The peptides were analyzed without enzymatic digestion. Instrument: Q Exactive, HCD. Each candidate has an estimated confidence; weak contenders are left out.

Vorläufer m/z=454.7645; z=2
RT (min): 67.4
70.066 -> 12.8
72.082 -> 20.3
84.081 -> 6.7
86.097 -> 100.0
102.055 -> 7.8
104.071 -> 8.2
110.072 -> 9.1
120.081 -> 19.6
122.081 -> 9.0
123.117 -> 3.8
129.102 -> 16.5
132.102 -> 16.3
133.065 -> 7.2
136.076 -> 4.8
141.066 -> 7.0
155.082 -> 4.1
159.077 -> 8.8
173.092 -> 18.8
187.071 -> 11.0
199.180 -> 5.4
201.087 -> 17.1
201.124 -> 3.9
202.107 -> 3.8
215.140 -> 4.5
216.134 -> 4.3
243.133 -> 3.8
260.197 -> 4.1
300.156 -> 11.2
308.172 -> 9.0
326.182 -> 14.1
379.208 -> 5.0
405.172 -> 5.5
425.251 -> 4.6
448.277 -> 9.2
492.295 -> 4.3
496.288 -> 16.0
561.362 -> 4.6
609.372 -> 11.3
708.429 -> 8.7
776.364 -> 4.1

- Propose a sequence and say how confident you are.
  1. ADLLAVHAV (0.99)

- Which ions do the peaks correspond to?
  326.182 y3 | 425.251 y4 | 496.288 y5 | 609.372 y6 | 187.071 b2 | 300.156 b3 | 308.172 y3-H2O | 159.077 a2 | 379.208 AVHA internal | 72.082 V immonium | 86.097 L/I immonium | 110.072 H immonium

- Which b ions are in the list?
  b2 and b3.

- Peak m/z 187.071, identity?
  m/z 187.071 is assigned as b2, that is, the first 2 residues (AD), charge 1+.

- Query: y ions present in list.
  y3, y4, y5 and y6.

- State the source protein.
  Biorientation of chromosomes in cell division protein 1-like 1 (BOD1L1, Q8NFC6), residues 1628 to 1636.